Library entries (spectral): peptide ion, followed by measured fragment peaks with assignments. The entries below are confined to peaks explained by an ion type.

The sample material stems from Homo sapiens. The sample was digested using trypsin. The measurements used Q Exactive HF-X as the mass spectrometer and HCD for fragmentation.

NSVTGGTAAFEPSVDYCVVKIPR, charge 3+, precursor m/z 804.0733
173.128 -- 83 = int VT-CO
174.087 -- 251 = a2
175.119 -- 108 = y1
184.072 -- 126 = b2-H2O
185.091 -- 79 = int PS
201.123 -- 141 = int VT
202.082 -- 525 = b2
219.113 -- 113 = int AF
255.143 -- 90 = y2-NH3
272.171 -- 314 = y2
283.139 -- 448 = b3-H2O
284.122 -- 77 = b3-NH3
301.150 -- 491 = b3
302.150 -- 85 = int CVV
384.184 -- 85 = b4-H2O
385.252 -- 133 = y3
399.186 -- 90 = int PSVD
402.196 -- 98 = b4
441.210 -- 181 = b5-H2O
459.219 -- 99 = b5
513.352 -- 125 = y4
612.416 -- 104 = y5
688.374 -- 682 = y12 2+
743.888 -- 118 = y13-H2O 2+
752.893 -- 102 = y13 2+
814.487 -- 85 = y7
826.423 -- 117 = y14 2+
861.941 -- 125 = y15 2+
897.450 -- 85 = y16 2+
977.555 -- 185 = y8
1005.002 -- 106 = y19 2+
1055.536 -- 180 = y20 2+
1092.589 -- 248 = y9
1375.734 -- 999 = y12
1504.776 -- 192 = y13
1651.857 -- 125 = y14
Confidence: 0.99

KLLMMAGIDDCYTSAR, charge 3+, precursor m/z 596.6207
136.075 -- 999 = imm(Y)
143.117 -- 226 = int GI-CO
158.092 -- 97 = y1-NH3
171.112 -- 166 = int GI
175.118 -- 366 = y1
199.180 -- 315 = int LL-CO
203.065 -- 94 = int DD-CO
227.176 -- 159 = int LL
231.060 -- 218 = int DD
246.155 -- 97 = y2
286.139 -- 87 = int GID
333.186 -- 511 = y3
334.069 -- 141 = int DDC
355.269 -- 121 = b3
357.175 -- 87 = int AGID
434.235 -- 992 = y4
486.312 -- 201 = b4
579.286 -- 112 = y5-H2O
617.349 -- 242 = b5
688.382 -- 110 = b6
700.305 -- 563 = y6
745.407 -- 761 = b7
815.332 -- 545 = y7
858.486 -- 144 = b8
912.341 -- 139 = y8-H2O
930.357 -- 814 = y8
Confidence: 0.99

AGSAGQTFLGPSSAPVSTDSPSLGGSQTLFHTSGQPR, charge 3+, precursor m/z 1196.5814
269.123 -- 151 = b4-H2O
272.171 -- 278 = y2
287.133 -- 127 = b4
344.153 -- 84 = b5
544.280 -- 171 = y5
555.247 -- 167 = b7-H2O
573.256 -- 164 = b7
645.325 -- 263 = y6
702.316 -- 245 = b8-H2O
703.305 -- 103 = b8-NH3
720.325 -- 130 = b8
736.860 -- 89 = y14 2+
782.384 -- 296 = y7
815.396 -- 279 = b9-H2O
833.406 -- 208 = b9
872.418 -- 159 = b10-H2O
885.436 -- 255 = y17 2+
890.427 -- 118 = b10
928.951 -- 187 = y18 2+
929.459 -- 420 = y8
986.451 -- 163 = y19 2+
1080.522 -- 103 = y21 2+
1143.570 -- 100 = y10
1169.557 -- 85 = y23-H2O 2+
1178.585 -- 631 = y23 2+
1214.086 -- 125 = y24 2+
1215.566 -- 165 = b14-NH3
1257.595 -- 91 = y25 2+
1258.089 -- 182 = y25 2+ 13C
1340.618 -- 95 = y27-H2O 2+
1349.652 -- 555 = y27 2+
1369.123 -- 94 = y28-H2O 2+
1369.634 -- 196 = y28-NH3 2+
1378.141 -- 999 = y28 2+
1415.686 -- 118 = y13
1434.683 -- 338 = y29 2+
1472.716 -- 289 = y14
1508.218 -- 197 = y30 2+
1769.845 -- 169 = y17
1856.890 -- 249 = y18
Confidence: 0.99

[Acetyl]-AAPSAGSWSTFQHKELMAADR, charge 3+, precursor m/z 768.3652
159.077 -- 155 = int SA
159.091 -- 279 = imm(W)
167.081 -- 249 = b2-H2O
175.119 -- 745 = y1
185.092 -- 720 = b2
216.098 -- 181 = int SAG
238.118 -- 399 = int APS-H2O
256.128 -- 215 = int APS
282.146 -- 174 = b3
313.151 -- 98 = int PSAG
351.163 -- 160 = b4-H2O
535.769 -- 122 = y9 2+
563.252 -- 109 = y5
676.339 -- 157 = y6
707.002 -- 999 = y19 3+
723.855 -- 148 = y12 2+
762.687 -- 163 = parent-NH3 3+
805.379 -- 319 = y7
860.416 -- 388 = y14 2+
903.930 -- 233 = y15 2+
923.920 -- 107 = y16-NH3 2+
932.443 -- 715 = y16 2+
967.961 -- 520 = y17 2+
1002.469 -- 132 = y18-H2O 2+
1011.477 -- 810 = y18 2+
1060.004 -- 567 = y19 2+
1070.535 -- 208 = y9
1345.647 -- 95 = y11
Confidence: 0.99

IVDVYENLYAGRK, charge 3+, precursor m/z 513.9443
129.102 -- 836 = y1-H2O
130.087 -- 154 = y1-NH3
136.076 -- 815 = imm(Y)
147.113 -- 354 = y1
185.165 -- 999 = a2
213.160 -- 208 = b2
360.236 -- 91 = y3
431.273 -- 182 = y4
557.293 -- 214 = y9 2+
594.336 -- 323 = y5
664.336 -- 264 = y11 2+
821.457 -- 181 = y7
950.499 -- 195 = y8
1113.558 -- 115 = y9
Confidence: 0.99